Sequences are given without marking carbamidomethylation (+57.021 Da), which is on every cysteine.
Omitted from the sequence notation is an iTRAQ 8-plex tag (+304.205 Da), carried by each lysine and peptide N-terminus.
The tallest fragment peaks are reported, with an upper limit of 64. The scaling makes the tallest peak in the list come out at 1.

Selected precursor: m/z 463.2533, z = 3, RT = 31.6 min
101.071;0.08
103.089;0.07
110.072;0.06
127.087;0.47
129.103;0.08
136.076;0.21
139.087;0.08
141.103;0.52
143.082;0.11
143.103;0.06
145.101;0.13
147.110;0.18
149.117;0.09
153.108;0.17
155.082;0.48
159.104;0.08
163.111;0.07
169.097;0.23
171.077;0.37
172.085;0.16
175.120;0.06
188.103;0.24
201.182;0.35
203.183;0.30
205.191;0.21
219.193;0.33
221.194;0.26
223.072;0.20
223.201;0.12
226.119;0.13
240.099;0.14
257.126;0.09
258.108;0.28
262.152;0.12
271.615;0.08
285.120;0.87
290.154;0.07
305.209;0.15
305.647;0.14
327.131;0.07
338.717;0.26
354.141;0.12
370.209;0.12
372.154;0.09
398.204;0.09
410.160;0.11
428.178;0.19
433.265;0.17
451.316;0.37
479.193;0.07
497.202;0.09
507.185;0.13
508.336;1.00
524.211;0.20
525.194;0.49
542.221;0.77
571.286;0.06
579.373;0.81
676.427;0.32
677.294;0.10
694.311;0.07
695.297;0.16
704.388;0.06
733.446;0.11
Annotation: y1 175.120, y2 262.152, y5 571.286, b4 704.388
Peptide call: LDGNLPPDSR
ID confidence: 65%
Neutral mass: 1386.738 Da

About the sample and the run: Species sampled: Capra hircus. Experimental condition: strain: Anhui white goat; material: ovary; itraq mix: prepubertal and pubertal ovaries. Digest: trypsin. The mass spectrometer used for acquisition was Q Exactive HF.